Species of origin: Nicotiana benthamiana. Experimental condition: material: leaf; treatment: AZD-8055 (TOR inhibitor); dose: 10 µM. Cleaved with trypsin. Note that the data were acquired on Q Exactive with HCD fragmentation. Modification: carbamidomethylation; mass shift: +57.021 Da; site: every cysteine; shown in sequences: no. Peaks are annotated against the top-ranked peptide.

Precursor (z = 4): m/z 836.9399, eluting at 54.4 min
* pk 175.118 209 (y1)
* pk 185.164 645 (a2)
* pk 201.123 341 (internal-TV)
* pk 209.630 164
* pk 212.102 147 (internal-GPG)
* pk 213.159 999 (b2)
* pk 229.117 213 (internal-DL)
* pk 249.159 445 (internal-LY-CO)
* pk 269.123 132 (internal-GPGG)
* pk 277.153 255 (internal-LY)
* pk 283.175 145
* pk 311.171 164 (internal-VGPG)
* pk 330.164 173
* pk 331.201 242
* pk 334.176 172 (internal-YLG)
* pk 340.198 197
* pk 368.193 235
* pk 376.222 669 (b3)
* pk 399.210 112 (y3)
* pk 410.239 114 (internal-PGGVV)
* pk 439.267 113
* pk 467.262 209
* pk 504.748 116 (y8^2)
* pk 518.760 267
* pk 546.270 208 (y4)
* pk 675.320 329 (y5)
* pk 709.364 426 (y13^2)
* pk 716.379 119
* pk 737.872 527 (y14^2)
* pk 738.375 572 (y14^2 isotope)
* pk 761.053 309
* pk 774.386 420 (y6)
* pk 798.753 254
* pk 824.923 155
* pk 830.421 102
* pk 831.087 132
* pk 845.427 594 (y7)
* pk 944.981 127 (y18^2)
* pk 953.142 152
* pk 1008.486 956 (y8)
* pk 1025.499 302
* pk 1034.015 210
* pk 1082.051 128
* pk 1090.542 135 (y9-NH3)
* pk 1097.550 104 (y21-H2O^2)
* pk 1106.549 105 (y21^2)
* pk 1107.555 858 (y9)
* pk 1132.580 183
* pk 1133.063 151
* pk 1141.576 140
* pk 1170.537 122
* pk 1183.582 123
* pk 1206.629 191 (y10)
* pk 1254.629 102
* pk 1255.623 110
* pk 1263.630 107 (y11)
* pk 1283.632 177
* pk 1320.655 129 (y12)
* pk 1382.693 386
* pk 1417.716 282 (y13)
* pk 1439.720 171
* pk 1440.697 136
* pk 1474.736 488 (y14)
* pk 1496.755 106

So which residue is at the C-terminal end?
R (arginine).

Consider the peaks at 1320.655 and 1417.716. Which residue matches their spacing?
The gap comes to 97.061. The residue that fits is proline (P), residue mass 97.053.

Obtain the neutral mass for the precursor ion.
3343.730 Da, i.e. (m/z − 1.00728) × 4.

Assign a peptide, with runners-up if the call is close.
VLYLGAASGTTVSHVSDLVGPGGVVYAVEFSHR
Estimated confidence: 99%

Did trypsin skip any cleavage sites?
No.

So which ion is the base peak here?
m/z 213.159 is due to b2, that is, the first 2 residues (VL), charge 1+.

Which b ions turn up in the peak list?
b2 and b3.

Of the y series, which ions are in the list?
y1, y3, y4, y5, y6, y7, y8, y9, y10, y11, y12, y13, y14, y18 and y21.